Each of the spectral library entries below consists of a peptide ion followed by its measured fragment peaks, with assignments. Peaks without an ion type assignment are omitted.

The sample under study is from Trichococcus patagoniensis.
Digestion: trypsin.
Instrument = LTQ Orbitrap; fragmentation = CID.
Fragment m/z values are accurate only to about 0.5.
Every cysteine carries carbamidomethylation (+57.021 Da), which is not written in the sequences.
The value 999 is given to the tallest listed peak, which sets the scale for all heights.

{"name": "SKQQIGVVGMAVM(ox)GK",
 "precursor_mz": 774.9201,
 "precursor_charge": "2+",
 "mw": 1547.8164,
 "mzs": [327.08, 585.27, 709.14, 710.13, 741.34, 808.19, 809.30, 840.35, 907.15, 964.13, 965.22, 1077.38, 1078.55, 1099.39, 1198.48, 1199.43, 1205.44],
 "intensities": [75, 156, 684, 106, 398, 596, 110, 494, 153, 999, 183, 325, 60, 68, 291, 74, 251],
 "ion": ["b3-NH3", "b5", "y7", "y7 isotope", "b7", "y8", "y8 isotope", "b8", "y9", "y10", "y10 isotope", "y11", "y11 isotope", "b11", "b12", "b12 isotope", "y12"]}
Confidence: high

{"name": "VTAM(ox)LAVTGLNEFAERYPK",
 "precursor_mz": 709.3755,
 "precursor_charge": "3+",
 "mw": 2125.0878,
 "mzs": [419.15, 577.36, 619.15, 642.82, 662.44, 676.52, 762.47, 797.75, 854.66, 910.44, 927.73, 963.31, 1014.40],
 "intensities": [46, 41, 126, 481, 260, 249, 559, 887, 630, 35, 363, 999, 216],
 "ion": ["b4", "y9^2", "y16^3", "y17^3", "y11^2", "y18^3", "y13^2", "y14^2", "y15^2", "y7", "y16^2", "y17^2", "y18^2"]}
Confidence: high

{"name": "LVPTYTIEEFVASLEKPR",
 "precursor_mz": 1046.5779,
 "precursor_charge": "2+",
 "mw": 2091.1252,
 "mzs": [400.25, 642.41, 729.49, 800.42, 801.44, 841.55, 931.31, 940.81, 990.17, 1292.67, 1304.54, 1305.53, 1417.65, 1418.65, 1518.63, 1519.74],
 "intensities": [27, 12, 39, 48, 14, 27, 44, 999, 20, 12, 66, 32, 27, 13, 46, 23],
 "ion": ["y3", "y5", "y6", "y7", "y7 isotope", "y14^2", "y16-H2O^2", "y16^2", "y17^2", "b11", "y11", "y11 isotope", "y12", "y12 isotope", "y13", "y13 isotope"]}
Confidence: high

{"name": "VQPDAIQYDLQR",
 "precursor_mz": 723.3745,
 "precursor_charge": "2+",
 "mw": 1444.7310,
 "mzs": [227.92, 609.82, 624.09, 694.08, 752.08, 822.17, 935.42, 1218.50],
 "intensities": [36, 999, 62, 49, 60, 106, 29, 631],
 "ion": ["b2", "y10^2", "b6", "y5", "b7", "y6", "y7", "y10"]}
Confidence: high

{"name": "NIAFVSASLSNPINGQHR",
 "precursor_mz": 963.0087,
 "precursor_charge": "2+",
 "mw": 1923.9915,
 "mzs": [299.15, 497.35, 611.34, 685.15, 703.07, 740.49, 790.12, 804.34, 813.90, 821.39, 822.49, 849.31, 885.30, 886.21, 918.48, 935.52, 936.57, 954.26, 1005.34, 1022.40, 1104.26, 1135.52, 1136.56, 1222.49, 1223.56, 1293.52, 1294.48, 1363.59, 1380.61, 1381.66, 1479.66, 1480.75, 1626.57],
 "intensities": [54, 142, 202, 87, 63, 67, 73, 71, 156, 999, 211, 183, 103, 76, 65, 403, 172, 472, 65, 578, 55, 186, 71, 436, 251, 197, 64, 90, 602, 275, 129, 105, 63],
 "ion": ["b3", "y4", "y5", "b7-H2O", "b7", "y14^2", "b8", "y7-NH3", "y15^2", "y7", "y7 isotope", "y16^2", "b9-H2O", "b9-H2O isotope", "y8-NH3", "y8", "y8 isotope", "p-H2O^2", "y9-NH3", "y9", "b11", "y10", "y10 isotope", "y11", "y11 isotope", "y12", "y12 isotope", "y13-NH3", "y13", "y13 isotope", "y14", "y14 isotope", "y15"]}
Confidence: high

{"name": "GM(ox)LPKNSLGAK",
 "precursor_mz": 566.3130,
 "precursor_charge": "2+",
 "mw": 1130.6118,
 "mzs": [204.95, 317.99, 407.57, 464.19, 557.34, 589.26, 796.21, 814.32, 857.28, 927.35, 985.35],
 "intensities": [139, 59, 147, 267, 196, 58, 38, 999, 49, 135, 77],
 "ion": ["b2", "b3", "y8^2", "y9^2", "p-H2O^2", "y6", "y8-H2O", "y8", "b8", "y9", "b10"]}
Confidence: high